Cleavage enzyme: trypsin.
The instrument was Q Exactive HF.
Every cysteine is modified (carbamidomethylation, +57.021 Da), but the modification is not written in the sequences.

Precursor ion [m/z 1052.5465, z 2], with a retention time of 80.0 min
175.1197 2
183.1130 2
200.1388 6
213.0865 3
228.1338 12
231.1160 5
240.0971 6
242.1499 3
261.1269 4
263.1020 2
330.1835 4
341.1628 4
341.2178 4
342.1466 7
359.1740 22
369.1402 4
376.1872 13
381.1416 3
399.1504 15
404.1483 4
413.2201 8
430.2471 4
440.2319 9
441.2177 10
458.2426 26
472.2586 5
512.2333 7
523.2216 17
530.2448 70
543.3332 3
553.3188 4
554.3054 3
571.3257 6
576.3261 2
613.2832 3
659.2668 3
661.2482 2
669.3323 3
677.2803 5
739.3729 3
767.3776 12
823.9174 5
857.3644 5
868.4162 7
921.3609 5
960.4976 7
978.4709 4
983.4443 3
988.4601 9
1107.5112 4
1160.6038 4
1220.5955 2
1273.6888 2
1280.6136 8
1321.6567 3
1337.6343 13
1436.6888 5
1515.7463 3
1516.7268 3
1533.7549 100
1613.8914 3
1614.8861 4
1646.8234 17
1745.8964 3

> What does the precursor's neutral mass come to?
2103.078 Da, found by subtracting 1.00728 from the m/z and multiplying the difference by 2.

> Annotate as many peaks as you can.
1533.7549 = y14, 458.2426 = b4, 359.1740 = b3, 1646.8234 = y15, 1337.6343 = y12, 228.1338 = b2, 767.3776 = y14(2+), 441.2177 = b4-NH3, 440.2319 = b4-H2O, 1280.6136 = y11, 342.1466 = b3-NH3, 868.4162 = y7, 200.1388 = a2, 571.3257 = b5, 1436.6888 = y13, 823.9174 = y15(2+), 231.1160 = int. VM, 330.1835 = int. VMV, 341.1628 = b3-H2O, 553.3188 = b5-H2O, 430.2471 = a4, 1516.7268 = y14-NH3, 543.3332 = a5, 1745.8964 = y16, 554.3054 = b5-NH3, 739.3729 = y6, 1515.7463 = y14-H2O, 983.4443 = y8, 175.1197 = y1

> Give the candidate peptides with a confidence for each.
QVMVIPVGPSLDEYATQTR
Est. probability: 0.90